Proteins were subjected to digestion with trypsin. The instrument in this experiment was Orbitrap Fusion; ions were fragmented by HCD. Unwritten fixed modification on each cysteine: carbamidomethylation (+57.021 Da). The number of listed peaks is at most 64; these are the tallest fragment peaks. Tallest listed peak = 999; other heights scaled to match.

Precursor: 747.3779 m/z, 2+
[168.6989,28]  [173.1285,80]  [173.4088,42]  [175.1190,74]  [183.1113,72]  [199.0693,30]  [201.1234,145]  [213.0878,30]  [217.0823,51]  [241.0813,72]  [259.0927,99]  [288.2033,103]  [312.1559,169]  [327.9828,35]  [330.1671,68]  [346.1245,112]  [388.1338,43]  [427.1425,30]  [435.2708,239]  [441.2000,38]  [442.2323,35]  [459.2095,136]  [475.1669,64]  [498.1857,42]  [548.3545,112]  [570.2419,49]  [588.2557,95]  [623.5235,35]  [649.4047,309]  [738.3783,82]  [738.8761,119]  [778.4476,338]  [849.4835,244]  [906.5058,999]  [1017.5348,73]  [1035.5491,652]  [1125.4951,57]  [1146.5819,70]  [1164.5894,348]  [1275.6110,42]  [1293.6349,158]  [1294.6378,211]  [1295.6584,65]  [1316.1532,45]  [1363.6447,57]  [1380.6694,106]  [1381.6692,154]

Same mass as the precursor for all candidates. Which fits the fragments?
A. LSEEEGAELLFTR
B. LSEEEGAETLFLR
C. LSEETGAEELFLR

Option: B; peptide: LSEEEGAETLFLR.

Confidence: 0.99
Fragment annotation:
| m/z | ion |
|---|---|
| 173.1285 | a2 |
| 175.1190 | y1 |
| 183.1113 | b2-H2O |
| 201.1234 | b2 |
| 217.0823 | int(SE) |
| 241.0813 | int(EE-H2O) |
| 259.0927 | int(EE) |
| 288.2033 | y2 |
| 312.1559 | b3-H2O |
| 330.1671 | b3 |
| 346.1245 | int(SEE) |
| 388.1338 | int(EEE) |
| 435.2708 | y3 |
| 441.2000 | b4-H2O |
| 459.2095 | b4 |
| 475.1669 | int(SEEE) |
| 548.3545 | y4 |
| 570.2419 | b5-H2O |
| 588.2557 | b5 |
| 649.4047 | y5 |
| 738.3783 | precursor-H2O²⁺ |
| 738.8761 | precursor-H2O²⁺ M+1 |
| 778.4476 | y6 |
| 849.4835 | y7 |
| 906.5058 | y8 |
| 1017.5348 | y9-H2O |
| 1035.5491 | y9 |
| 1146.5819 | y10-H2O |
| 1164.5894 | y10 |
| 1293.6349 | y11 |
| 1294.6378 | y11 M+1 |
| 1363.6447 | y12-NH3 |
| 1380.6694 | y12 |
| 1381.6692 | y12 M+1 |